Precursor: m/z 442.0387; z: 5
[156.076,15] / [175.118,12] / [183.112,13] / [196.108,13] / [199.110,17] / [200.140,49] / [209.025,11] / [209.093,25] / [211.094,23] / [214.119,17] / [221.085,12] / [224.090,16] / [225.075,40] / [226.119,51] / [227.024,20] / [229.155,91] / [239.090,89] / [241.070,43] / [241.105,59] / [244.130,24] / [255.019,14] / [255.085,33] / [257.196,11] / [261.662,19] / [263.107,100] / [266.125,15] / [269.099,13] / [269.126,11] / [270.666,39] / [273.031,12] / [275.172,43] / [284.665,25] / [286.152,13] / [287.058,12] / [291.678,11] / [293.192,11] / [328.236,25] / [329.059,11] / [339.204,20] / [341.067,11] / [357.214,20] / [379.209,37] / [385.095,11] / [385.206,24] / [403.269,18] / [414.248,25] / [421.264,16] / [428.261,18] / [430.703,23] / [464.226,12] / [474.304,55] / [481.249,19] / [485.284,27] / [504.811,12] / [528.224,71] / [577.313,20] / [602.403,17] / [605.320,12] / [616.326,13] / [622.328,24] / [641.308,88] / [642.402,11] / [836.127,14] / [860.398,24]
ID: ERKAMEDM(+15.99)RKGGGAAKAKKQ, high
Calculated mass: 2205.1470 Da | Share of listed intensity explained: 17% | Bonds covered: 9 of 19 | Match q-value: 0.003 | Source protein: LysM domain-containing protein (NITMOv2_2298, A0A0K2GCW8) | Location: 112-131 | Organism: Nitrospira moscoviensis | Neutral mass: 2205.157 Da
Assignments: 269.126 (b2-17); 275.172 (y2); 286.152 (b2); 293.192 (y5-17(2+)); 403.269 (y3); 414.248 (b3); 430.703 (b7(2+)); 474.304 (y4); 485.284 (b4); 602.403 (y5); 616.326 (b5); 860.398 (b7)

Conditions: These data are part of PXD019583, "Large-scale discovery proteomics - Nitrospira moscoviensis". The sample was sourced from Nitrospira moscoviensis. Sample details: strain: M-1; genome: NZ_CP011801.1; material: cells; medium: NOB mineral salts medium with nitrite; setting: membrane bioreactor, steady state; extract: membrane protein fraction (DDM solubilised). Enzyme: chymotrypsin. The instrument used was Q Exactive.